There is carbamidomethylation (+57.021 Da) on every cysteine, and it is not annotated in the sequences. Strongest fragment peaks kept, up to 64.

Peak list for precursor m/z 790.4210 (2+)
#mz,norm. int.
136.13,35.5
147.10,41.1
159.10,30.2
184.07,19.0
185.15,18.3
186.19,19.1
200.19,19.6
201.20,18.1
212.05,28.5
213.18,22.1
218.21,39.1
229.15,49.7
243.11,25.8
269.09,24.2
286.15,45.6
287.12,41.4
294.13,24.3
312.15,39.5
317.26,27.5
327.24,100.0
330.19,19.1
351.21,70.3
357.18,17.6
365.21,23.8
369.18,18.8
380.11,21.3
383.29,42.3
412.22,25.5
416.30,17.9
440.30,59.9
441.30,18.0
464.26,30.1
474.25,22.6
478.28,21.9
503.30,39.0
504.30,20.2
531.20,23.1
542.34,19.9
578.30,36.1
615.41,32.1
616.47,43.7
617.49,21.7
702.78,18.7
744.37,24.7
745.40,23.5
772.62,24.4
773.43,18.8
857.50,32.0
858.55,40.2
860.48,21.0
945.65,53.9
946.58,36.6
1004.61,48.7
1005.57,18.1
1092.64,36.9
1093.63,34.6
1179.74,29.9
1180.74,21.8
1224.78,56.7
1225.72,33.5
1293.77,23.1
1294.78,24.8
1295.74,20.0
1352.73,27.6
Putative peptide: TGQNSFSLELSVVAK
Confidence: 99%
Calculated mass: 1578.8253 Da
Error: +1.3 ppm
Intensity explained: 28%
Bonds covered: 12 of 14
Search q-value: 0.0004
Protein match: Myopalladin (MYPN, Q86TC9)
Residues whose order the peaks leave open: T1-G2, L8-E9
Labelled peaks:
mz,ion
147.10,y1
218.21,y2
317.26,y3
416.30,y4
503.30,y5
616.47,y6
858.55,y8
945.65,y9
1092.64,y10
1179.74,y11
1293.77,y12
159.10,b2
200.19,y2-H2O
269.09,b3-H2O
617.49,y6 13C
946.58,y9 13C
1180.74,y11 13C

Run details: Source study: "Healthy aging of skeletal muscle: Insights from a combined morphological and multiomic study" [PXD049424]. Organism of origin: Homo sapiens. Sample details: material: skeletal muscle biopsy; clinical group: healthy (no neuromuscular disorder); extract: whole tissue protein lysate, tryptic digest. The digest was prepared with trypsin. Instrument: Orbitrap Fusion Lumos, HCD. Fragment masses are of low resolution, good to about 0.5 m/z.